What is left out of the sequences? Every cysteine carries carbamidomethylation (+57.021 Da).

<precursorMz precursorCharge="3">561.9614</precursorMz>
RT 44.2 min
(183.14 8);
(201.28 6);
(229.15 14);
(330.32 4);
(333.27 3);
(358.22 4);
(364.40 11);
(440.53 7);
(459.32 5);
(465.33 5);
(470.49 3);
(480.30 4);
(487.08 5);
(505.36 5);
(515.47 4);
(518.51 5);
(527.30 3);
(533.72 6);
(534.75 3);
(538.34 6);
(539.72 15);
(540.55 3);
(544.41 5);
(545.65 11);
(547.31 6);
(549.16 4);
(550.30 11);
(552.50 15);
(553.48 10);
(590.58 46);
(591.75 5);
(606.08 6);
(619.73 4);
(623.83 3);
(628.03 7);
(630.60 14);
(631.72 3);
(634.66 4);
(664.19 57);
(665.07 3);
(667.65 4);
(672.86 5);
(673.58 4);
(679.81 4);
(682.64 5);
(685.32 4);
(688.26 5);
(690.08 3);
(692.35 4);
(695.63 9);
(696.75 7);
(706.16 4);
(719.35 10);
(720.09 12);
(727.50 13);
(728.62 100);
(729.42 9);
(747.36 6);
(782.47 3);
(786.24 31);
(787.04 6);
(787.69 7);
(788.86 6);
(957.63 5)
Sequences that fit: {"LDEFTTHLPDIVQR": "almost certain, 99%"}
Mods: none
Chemical formula: C75H118N20O24
Theoretical neutral mass: 1682.8628 Da
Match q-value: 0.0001
Precursor neutral mass: 1682.862 Da
Identified fragments: 515.47 y4, 630.60 y5, 727.50 y6, 364.40 y6^2+, 539.72 y9^2+, 590.58 y10^2+, 664.19 y11^2+, 728.62 y12^2+, 786.24 y13^2+, 229.15 b2, 358.22 b3, 505.36 b4, 957.63 b8, 719.35 y12-18^2+, 201.28 a2, 330.32 a3, 631.72 y5 isotope

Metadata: Derived from Trypanosoma brucei brucei TREU927. Sample conditions: strain: TREU927; material: affinity-purified mitoribosomal small subunit assembly intermediate. Digestion of the proteins employed trypsin. Spectra from LTQ Orbitrap Elite. Fragment m/z values are accurate only to about 0.5.